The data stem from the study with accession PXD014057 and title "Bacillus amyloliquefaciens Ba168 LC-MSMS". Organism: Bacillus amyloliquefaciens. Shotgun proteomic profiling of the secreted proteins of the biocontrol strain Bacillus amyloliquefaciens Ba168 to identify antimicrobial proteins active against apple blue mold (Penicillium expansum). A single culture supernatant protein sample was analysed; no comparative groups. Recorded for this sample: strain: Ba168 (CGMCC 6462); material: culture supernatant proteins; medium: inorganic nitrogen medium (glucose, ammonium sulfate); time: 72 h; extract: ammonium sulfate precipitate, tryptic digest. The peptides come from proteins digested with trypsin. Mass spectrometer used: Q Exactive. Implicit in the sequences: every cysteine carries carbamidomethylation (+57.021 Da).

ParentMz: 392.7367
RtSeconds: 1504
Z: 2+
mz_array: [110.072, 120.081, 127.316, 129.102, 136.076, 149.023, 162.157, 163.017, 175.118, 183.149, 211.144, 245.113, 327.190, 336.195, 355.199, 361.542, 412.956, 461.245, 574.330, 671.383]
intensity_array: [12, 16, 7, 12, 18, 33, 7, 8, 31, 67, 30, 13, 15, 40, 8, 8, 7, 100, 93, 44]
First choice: LPLTNAR, 99%
Formula: C34H61N11O10; Backbone bonds with an ion: 4 of 6; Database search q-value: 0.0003; Order not fixed by the main ion series: T4-A6
Fragment assignments:
175.118	y1
461.245	y4
574.330	y5
671.383	y6
336.195	y6^2
211.144	b2
327.190	y6-H2O^2
183.149	a2